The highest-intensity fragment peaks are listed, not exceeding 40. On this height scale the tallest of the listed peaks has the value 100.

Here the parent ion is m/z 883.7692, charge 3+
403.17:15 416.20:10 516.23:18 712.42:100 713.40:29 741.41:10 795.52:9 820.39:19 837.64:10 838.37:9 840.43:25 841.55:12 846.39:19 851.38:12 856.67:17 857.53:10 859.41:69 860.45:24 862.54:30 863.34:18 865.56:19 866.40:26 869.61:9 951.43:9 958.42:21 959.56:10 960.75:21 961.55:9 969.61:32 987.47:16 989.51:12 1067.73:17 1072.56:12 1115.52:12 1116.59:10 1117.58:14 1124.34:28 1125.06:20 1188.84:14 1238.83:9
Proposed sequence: TGKEPLDVFEEAM(+15.99)NNVM(+15.99)PVLEVR
Reliability: 99%
Chemical formula: C114H185N29O39S2
Cleavages seen: 11 of 22
Residues the ladder does not order: T1-E4, P5-D7, E10-N14, P18-V19, V22-R23
Peak labels: 403.17 y3; 416.20 b4; 516.23 y4; 712.42 y6; 713.40 y6+i; 741.41 b7; 840.43 b8; 841.55 b8+i; 846.39 b15²⁺; 859.41 y7; 860.45 y7+i; 958.42 y8; 959.56 y8+i; 969.61 b17²⁺; 987.47 b9; 1067.73 b19²⁺; 1072.56 y9; 1117.58 y19²⁺; 1188.84 b21²⁺

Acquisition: Cleaved with trypsin. Mass spectrometer: LTQ Orbitrap Velos. Fragmentation method: CID. Fragment masses are of low resolution, good to about 0.5 m/z.